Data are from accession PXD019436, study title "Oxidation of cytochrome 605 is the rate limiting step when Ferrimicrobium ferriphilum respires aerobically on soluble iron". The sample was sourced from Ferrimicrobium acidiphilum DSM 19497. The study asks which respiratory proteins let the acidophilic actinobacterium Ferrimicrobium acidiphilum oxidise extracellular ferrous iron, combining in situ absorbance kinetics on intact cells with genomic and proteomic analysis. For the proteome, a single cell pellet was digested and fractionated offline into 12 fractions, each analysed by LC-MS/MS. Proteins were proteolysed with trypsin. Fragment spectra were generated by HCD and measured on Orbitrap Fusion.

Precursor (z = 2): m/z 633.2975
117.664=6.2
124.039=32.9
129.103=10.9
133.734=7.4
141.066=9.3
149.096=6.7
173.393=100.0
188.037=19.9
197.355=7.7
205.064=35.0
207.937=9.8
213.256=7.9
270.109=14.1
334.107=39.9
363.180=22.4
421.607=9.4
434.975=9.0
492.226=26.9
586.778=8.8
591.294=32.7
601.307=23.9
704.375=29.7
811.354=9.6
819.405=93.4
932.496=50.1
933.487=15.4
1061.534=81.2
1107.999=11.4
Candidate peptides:
1. GM(+15.99)EIDLVEGMR (confident, 99%)
Mods: oxidation on M2
Formula: C51H88N14O19S2
Calculated mass: 1264.5792 Da
Intensity explained: 59%
Backbone bonds with an ion: 7 of 10
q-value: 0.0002
Protein: Chaperonin GroEL (groL2, A0A0D8FWT3)
Neutral mass: 1264.580 Da
Cleavage: one end was not made by the enzyme
Stretches of unproven order: G1-M2, G9-R11
Fragment annotation:
- y3, 363.18
- y4, 492.23
- y5, 591.29
- y6, 704.38
- y7, 819.41
- y8, 932.50
- y9, 1061.53
- b2, 205.06
- b3, 334.11
- b2-CH4SO, 141.07
- b3-CH4SO, 270.11